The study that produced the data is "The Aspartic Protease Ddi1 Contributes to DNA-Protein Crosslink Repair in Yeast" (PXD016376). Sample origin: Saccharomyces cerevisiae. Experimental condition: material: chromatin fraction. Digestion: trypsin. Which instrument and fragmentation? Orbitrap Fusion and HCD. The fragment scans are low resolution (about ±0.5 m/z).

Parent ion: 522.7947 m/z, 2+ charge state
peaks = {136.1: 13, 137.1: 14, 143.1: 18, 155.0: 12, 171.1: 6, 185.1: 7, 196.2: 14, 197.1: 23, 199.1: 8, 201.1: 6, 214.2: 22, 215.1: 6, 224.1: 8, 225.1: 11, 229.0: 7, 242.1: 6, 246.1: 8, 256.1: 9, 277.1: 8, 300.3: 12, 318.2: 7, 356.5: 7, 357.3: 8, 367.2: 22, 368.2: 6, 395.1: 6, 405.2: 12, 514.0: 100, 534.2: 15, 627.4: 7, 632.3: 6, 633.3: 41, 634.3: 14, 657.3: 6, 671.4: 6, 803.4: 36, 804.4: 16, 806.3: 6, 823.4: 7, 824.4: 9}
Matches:
  QLGIVESYK[+8.0142], 0.99
Formula: C41[13C]6H77N9[15N]2O15
Precursor mass error: +0.6 ppm
Explained intensity: 60%
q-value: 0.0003
Organism: Saccharomyces cerevisiae
Precursor neutral mass: 1043.575 Da
Fragment assignments: 136.1 imm. Y, 137.1 y1-H2O, 155.0 y1, 214.2 a2, 224.1 b2-H2O, 225.1 b2-NH3, 242.1 b2, 318.2 y2, 395.1 b4-NH3, 405.2 y3, 514.0 parent-H2O^2, 534.2 y4, 633.3 y5, 634.3 y5 isotope, 803.4 y7, 804.4 y7 isotope